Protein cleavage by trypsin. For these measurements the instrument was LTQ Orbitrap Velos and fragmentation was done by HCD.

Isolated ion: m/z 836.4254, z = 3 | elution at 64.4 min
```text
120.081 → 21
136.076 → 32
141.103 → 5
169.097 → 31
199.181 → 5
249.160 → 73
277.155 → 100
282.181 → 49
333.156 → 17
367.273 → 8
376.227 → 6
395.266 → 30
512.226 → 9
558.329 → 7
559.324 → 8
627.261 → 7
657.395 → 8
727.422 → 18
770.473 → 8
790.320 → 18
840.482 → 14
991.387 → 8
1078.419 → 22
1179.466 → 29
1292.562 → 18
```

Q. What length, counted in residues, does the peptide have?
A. Residues: 22.

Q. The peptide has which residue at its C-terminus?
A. Lysine, K.

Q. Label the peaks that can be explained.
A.
immonium F 120.081
immonium Y 136.076
int PA-CO 141.103
int PA 169.097
a2 249.160
b2 277.155
y2 282.181
int FGQ 333.156
b3 376.227
int PALI 395.266
y4 512.226
y5 627.261
b6 657.395
b7 770.473
y6 790.320
y8 991.387
y9 1078.419
y10 1179.466
y11 1292.562

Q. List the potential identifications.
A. IYVPALIFGQLLTSSNYDDDEK[Label:13C(6)] (99%)

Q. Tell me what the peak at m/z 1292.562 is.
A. The ion y11 accounts for m/z 1292.562: the last 11 residues (LTSSNYDDDEK), charge 1+.